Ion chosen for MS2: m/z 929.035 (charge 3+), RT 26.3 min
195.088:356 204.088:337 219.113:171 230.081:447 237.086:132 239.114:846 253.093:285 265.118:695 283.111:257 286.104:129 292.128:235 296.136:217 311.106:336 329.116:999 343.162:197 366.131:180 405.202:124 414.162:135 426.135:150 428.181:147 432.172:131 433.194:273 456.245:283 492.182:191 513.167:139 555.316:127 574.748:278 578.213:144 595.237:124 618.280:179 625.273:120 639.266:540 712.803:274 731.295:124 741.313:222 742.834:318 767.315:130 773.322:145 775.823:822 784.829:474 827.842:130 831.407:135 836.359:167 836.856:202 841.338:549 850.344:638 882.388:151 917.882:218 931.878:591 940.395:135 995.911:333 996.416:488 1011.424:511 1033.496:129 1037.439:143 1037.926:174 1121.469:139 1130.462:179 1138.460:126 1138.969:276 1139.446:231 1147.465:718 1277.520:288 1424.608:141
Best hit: THGHGQTYEHEFGSMYQTSDYM[Oxidation]Y
Match confidence: 99%
Close rivals: nothing close
Molecular formula: C121H161N31O42S2 | Share of listed intensity explained: 73% | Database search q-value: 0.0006 | Species: Drosophila melanogaster | Observed mass: 2784.083 Da | Stretches of unproven order: T1-H2, G5-Q6, T7-Y8, T18-D20, M22-Y23
Interpreted peaks: 329.116 y2, 492.182 y3, 239.114 b2, 296.136 b3, 433.194 b4, 618.280 b6, 882.388 b8, 1011.424 b9, 574.748 b10++, 1277.520 b11, 639.266 b11++, 1424.608 b12, 712.803 b12++, 741.313 b13++, 784.829 b14++, 850.344 b15++, 931.878 b16++, 995.911 b17++, 1147.465 b20++, 265.118 y2-CH4SO, 311.106 y2-H2O, 428.181 y3-CH4SO, 1139.446 y18-H2O++, 1130.462 b10-H2O, 775.823 b14-H2O++, 841.338 b15-H2O++, 1037.439 b18-H2O++, 1037.926 b18-NH3++, 1138.460 b20-H2O++, 1138.969 b20-NH3++, 405.202 a4, 195.088 internal HG, 292.128 internal YQ, 366.131 internal SDY, 426.135 internal DYM[Oxidation], 432.172 internal QTSD, 513.167 internal SDYM[Oxidation], 996.416 b17++ 13C

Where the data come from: The biological material was derived from Drosophila melanogaster. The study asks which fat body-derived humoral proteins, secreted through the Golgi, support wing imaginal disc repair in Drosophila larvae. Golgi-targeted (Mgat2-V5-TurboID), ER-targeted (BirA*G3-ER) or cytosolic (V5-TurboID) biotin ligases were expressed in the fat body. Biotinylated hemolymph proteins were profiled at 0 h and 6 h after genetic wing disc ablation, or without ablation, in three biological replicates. Conditions of this sample: material: larval hemolymph; genotype: fat body Mgat2-V5-TurboID (Golgi-targeted); treatment: wing disc ablation. Peptides were generated by digestion with trypsin. Acquisition details: instrument Q Exactive, fragmentation HCD.